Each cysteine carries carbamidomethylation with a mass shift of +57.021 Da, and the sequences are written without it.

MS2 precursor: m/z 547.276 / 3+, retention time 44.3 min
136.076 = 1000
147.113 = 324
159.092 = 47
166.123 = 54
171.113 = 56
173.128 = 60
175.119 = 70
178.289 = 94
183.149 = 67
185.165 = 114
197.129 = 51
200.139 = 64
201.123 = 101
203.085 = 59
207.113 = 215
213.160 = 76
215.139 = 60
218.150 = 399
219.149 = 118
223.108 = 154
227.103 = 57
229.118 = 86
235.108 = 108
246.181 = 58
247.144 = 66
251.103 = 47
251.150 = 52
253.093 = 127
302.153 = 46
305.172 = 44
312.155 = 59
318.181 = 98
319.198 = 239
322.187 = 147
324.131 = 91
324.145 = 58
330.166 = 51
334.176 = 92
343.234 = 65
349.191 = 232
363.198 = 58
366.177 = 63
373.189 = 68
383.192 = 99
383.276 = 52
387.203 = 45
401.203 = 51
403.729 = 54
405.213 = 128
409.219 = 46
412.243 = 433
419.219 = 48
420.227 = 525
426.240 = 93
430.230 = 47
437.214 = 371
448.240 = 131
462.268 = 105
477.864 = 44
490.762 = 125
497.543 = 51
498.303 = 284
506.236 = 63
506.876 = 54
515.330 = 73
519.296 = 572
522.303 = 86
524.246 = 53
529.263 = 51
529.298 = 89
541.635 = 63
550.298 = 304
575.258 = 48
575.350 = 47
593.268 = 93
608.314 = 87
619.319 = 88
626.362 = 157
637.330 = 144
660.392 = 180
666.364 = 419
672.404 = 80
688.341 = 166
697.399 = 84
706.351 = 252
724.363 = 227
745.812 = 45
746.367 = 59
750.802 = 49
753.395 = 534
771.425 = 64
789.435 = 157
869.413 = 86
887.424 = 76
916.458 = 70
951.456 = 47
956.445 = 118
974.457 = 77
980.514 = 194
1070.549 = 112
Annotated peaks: 147.113 -> y1 +K, 218.150 -> y2 +A, 349.191 -> y3 +M, 420.227 -> y4 +A, 519.296 -> y5 +V, 666.364 -> y6 +F, 753.395 -> y7 +S, 916.458 -> y8 +Y, 322.187 -> b3 +IAH, 437.214 -> b4 +D, 550.298 -> b5 +I, 637.330 -> b6 +S, 724.363 -> b7 +S, 887.424 -> b8 +Y, 974.457 -> b9 +S, 200.139 -> y2-H2O, 201.123 -> y2-NH3, 619.319 -> b6-H2O, 706.351 -> b7-H2O, 869.413 -> b8-H2O, 956.445 -> b9-H2O, 409.219 -> a4, 522.303 -> a5, 171.113 -> internal-VA, 203.085 -> internal-AM, 207.113 -> internal-SF-CO, 219.149 -> internal-FV-CO, 223.108 -> internal-SY-CO, 229.118 -> internal-DI, 235.108 -> internal-SF, 247.144 -> internal-FV, 251.103 -> internal-SY, 253.093 -> internal-HD, 302.153 -> internal-VAM, 318.181 -> internal-FVA, 324.131 -> internal-AHD, 334.176 -> internal-SFV, 366.177 -> internal-HDI, 373.189 -> internal-VAMA, 405.213 -> internal-SFVA, 136.076 -> imm Y
Sequences that fit:
* IAHDISSYSFVAMAK (confidence 99%)
Calculated monoisotopic mass: 1638.8076 Da; Bonds covered: 12 of 14; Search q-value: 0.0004; Organism: Escherichia coli; Measured neutral mass: 1638.806 Da; Order taken from the database: I1-H3

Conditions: Taxon: Escherichia coli. Sample details: run type: fraction series; strain: K12; material: affinity pull-down eluate from cell lysate; genotype: SPA-tagged yacL; treatment: anti-FLAG pull-down, bait YacL; extract: sulfo-SDA crosslinked tryptic peptides, peptide size exclusion fraction; fraction: SEC fraction 09. The peptides result from digestion with trypsin. Acquired on Orbitrap Fusion Lumos.